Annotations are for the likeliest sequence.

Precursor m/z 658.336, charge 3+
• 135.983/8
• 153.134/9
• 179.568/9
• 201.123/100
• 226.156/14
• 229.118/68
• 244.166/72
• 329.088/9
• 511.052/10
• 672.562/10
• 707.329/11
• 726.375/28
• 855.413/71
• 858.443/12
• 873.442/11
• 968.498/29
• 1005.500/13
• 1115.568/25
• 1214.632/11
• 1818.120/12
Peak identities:
  201.123 a2
  226.156 y2-H2O
  229.118 b2
  244.166 y2
  726.375 y6
  855.413 y7
  858.443 b7
  968.498 y8
  1005.500 b8
  1115.568 y9
  1214.632 y10
Match: VETDKWVFIEGC(cam)KHPK
Match probability: 90%
Chemical formula: C90H137N23O25S | Monoisotopic mass: 1971.9877 Da | Intensity explained: 83% | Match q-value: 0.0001 | Protein match: Archaeal thermosome (thsA, A0A060HVX6) | Position in protein: 359-374

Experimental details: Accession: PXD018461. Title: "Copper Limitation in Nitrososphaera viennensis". Biological source: Nitrososphaera viennensis EN76. Sample details: strain: EN76; material: cells; treatment: copper limitation (TETA chelator); time: 13 days; extract: TRIzol protein extract. Proteolysis was carried out with trypsin. Instrument: Q Exactive Plus. These are deconvoluted peaks, so an ion of higher charge, the precursor included, can appear at its 1+ m/z.